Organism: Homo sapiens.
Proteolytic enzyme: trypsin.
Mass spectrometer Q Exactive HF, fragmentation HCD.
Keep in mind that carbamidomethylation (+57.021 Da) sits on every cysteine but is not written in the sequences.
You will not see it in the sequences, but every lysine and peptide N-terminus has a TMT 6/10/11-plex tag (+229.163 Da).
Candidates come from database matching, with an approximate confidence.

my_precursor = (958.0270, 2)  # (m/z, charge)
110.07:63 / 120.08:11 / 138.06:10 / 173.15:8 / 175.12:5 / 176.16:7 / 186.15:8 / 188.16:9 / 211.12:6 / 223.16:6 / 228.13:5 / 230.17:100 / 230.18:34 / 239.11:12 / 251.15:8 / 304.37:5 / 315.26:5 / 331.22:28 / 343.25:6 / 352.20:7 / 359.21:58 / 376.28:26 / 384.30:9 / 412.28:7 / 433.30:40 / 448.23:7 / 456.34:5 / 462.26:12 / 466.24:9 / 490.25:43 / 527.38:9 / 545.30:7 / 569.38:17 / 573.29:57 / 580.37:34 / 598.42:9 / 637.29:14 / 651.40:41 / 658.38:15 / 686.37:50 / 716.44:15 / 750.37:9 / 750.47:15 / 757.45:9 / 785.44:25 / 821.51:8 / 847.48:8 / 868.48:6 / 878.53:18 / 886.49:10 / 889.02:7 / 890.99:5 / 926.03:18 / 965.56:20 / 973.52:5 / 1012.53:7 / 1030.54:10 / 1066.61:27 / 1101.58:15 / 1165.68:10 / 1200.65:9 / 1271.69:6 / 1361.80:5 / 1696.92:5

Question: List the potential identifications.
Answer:
#1 EMM[Oxidation]LVTSGAVAFGK (99%)

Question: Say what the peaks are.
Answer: 230.17 -> whole tag, 359.21 -> b(1), 573.29 -> b(3)-CH4SO, 686.37 -> b(4)-CH4SO, 490.25 -> b(2), 651.40 -> y(4), 433.30 -> y(2), 580.37 -> y(3), 331.22 -> a(1), 1066.61 -> y(9), 376.28 -> y(1), 785.44 -> b(5)-CH4SO, 965.56 -> y(8), 878.53 -> y(7), 926.03 -> parent-CH4SO++, 1101.58 -> b(9)-CH4SO, 750.47 -> y(5), 637.29 -> b(3), 462.26 -> a(2), 120.08 -> Imm-F, 1030.54 -> b(8)-CH4SO, 1165.68 -> y(10), 886.49 -> b(6)-CH4SO, 750.37 -> b(4), 1200.65 -> b(10)-CH4SO, 821.51 -> y(6), 1271.69 -> b(11)-CH4SO, 228.13 -> internal-GAV, 973.52 -> b(7)-CH4SO, 1361.80 -> y(12)-CH4SO

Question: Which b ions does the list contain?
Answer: b1, b2, b3 and b4.

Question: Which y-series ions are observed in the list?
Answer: y1, y2, y3, y4, y5, y6, y7, y8, y9 and y10.